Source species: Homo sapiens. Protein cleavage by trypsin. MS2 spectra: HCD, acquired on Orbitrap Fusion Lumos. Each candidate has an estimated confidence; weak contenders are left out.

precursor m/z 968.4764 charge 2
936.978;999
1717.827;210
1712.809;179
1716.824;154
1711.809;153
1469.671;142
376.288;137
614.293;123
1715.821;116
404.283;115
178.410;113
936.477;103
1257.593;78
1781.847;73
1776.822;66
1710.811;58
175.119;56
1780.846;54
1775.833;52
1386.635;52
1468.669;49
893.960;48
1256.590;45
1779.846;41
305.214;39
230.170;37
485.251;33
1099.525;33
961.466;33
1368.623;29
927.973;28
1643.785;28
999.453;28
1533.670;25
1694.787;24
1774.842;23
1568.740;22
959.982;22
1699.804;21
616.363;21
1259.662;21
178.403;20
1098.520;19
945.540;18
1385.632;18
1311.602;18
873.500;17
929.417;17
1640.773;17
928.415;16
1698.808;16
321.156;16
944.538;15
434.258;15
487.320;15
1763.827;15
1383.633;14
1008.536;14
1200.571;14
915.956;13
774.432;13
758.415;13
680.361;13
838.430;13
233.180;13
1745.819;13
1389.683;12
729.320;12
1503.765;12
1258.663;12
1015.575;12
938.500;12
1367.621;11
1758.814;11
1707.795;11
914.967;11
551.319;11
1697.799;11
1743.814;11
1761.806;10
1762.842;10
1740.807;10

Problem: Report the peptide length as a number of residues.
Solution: Length: 14 residues.

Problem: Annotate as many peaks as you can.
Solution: 175.119 [y1 +R], 485.251 [y3 +FY], 614.293 [y4 +E], 729.320 [y5 +D], 928.415 [y7 +AQ], 999.453 [y8 +A], 1098.520 [y9 +V], 1256.590 [y11 +GT], 1385.632 [y12 +E], 404.283 [b1 +(+304.21)-V], 551.319 [b2 +M(+15.99)], 680.361 [b3 +E], 838.430 [b5 +GT], 1008.536 [b7 +VA], 321.156 [y2-NH3], 1367.621 [y12-H2O], 1468.669 [y13-CH4SO], 487.320 [b2-CH4SO], 616.363 [b3-CH4SO], 774.432 [b5-CH4SO], 873.500 [b6-CH4SO], 944.538 [b7-CH4SO], 1015.575 [b8-CH4SO], 1258.663 [b10-CH4SO], 1743.814 [b13-H2O], 376.288 [a1], 936.477 [precursor-CH4SO 2+], 305.214 [tag ion], 929.417 [y7 isotope], 945.540 [b7-CH4SO isotope]

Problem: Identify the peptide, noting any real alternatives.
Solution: (+304.21)-VM(+15.99)EGTVAAQDEFYR 99%

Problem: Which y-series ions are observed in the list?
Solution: y1, y3, y4, y5, y7, y8, y9, y11 and y12.